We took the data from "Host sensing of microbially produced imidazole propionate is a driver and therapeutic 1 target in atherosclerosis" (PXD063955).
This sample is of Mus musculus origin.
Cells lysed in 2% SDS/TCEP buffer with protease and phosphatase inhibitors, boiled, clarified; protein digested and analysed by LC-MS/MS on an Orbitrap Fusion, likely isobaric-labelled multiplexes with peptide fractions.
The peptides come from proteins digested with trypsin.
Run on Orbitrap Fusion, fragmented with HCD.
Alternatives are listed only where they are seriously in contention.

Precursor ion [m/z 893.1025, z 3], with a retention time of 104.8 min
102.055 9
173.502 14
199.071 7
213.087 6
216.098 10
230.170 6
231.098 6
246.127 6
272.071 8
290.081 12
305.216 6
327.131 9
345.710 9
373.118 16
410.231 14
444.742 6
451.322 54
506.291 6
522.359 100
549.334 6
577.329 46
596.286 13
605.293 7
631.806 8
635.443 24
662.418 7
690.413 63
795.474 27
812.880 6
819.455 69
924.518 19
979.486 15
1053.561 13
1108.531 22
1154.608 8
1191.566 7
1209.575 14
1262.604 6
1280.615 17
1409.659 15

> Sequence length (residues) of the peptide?
19 amino acid residues.

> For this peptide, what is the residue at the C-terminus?
Lysine (K)

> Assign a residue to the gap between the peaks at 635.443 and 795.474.
The distance between the peaks is 160.031, which fits the residue mass of cysteine (C) with carbamidomethylation, 160.031.

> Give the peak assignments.
451.32 (y1) | 522.36 (y2) | 635.44 (y3) | 795.47 (y4) | 924.52 (y5) | 1053.56 (y6) | 1154.61 (y7) | 506.29 (b3) | 577.33 (b4) | 690.41 (b5) | 819.46 (b6) | 979.49 (b7) | 1108.53 (b8) | 1209.58 (b9) | 1280.62 (b10) | 1409.66 (b11) | 1191.57 (b9-H2O) | 1262.60 (b10-H2O) | 549.33 (a4) | 662.42 (a5) | 213.09 (int. ET-H2O) | 216.10 (int. NT) | 231.10 (int. ET) | 272.07 (int. EC[Carbamidomethyl]-H2O) | 290.08 (int. EC[Carbamidomethyl]) | 102.06 (E immonium) | 305.22 (cleaved tag)

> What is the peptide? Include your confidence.
[TMTpro]-SGGAIEC[Carbamidomethyl]ETAENTEEC[Carbamidomethyl]IAK[TMTpro]
Confidence: 99%
Could also be: none found

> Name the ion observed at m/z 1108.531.
That peak, m/z 1108.531, is b8: the first 8 residues (SGGAIECE), charge 1+.

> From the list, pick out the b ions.
b3, b4, b5, b6, b7, b8, b9, b10 and b11.

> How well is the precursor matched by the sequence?
Error in ppm: -0.4 (calculated m/z 893.1029).

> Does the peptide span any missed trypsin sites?
The peptide contains none.